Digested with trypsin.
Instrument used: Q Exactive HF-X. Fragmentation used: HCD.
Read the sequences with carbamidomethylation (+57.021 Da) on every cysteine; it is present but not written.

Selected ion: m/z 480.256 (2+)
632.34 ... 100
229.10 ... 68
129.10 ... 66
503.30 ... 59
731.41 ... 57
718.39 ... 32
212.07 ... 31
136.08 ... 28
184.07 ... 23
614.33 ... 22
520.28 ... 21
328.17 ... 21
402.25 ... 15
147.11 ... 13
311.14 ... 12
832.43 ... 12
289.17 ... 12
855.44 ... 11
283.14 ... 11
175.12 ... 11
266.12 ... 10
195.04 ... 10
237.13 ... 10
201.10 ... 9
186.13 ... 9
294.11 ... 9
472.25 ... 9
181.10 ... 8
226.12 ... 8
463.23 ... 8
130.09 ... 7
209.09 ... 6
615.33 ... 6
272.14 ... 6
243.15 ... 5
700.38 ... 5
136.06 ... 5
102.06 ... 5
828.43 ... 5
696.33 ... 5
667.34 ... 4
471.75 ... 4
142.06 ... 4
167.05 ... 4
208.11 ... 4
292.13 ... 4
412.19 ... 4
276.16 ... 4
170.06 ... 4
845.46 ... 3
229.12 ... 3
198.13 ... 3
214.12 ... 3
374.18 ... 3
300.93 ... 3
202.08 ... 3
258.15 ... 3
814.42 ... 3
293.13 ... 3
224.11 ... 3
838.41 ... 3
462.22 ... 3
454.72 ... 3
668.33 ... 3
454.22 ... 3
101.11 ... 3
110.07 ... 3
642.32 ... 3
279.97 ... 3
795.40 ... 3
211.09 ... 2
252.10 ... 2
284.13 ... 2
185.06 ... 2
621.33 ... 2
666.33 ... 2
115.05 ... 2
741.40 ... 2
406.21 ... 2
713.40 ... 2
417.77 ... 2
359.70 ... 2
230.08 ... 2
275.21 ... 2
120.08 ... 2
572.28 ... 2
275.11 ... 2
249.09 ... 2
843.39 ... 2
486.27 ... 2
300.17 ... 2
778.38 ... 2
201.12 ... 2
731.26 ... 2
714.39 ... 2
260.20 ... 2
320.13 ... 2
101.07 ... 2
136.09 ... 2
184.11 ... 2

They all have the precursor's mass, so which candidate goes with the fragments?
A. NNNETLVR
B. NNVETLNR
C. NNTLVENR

Candidate B.

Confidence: 0.99
Assigned peaks: y1 +R at 175.12; y2 +N at 289.17; y3 +L at 402.25; y4 +T at 503.30; y5 +E at 632.34; y6 +V at 731.41; y7 +N at 845.46; b2 +NN at 229.10; b3 +V at 328.17; y2-NH3 at 272.14; y4-NH3 at 486.27; y4-H2O++ at 243.15; y5-H2O at 614.33; y6-H2O at 713.40; y6-NH3 at 714.39; y7-NH3 at 828.43; b2-H2O at 211.09; b2-NH3 at 212.07; b3-NH3 at 311.14; a2 at 201.10; a3 at 300.17; parent-NH3++ at 471.75; int NV-CO at 186.13; int NV at 214.12; int VE at 229.12; E immonium at 102.06
Likely co-fragmented peptide: KNPTPFEK, charge 2, m/z 480.77; its peaks: y1 at 147.11; y2 at 276.16; y4 at 520.28; y5 at 621.33; y6 at 718.39; b7 at 814.42; y7 at 832.43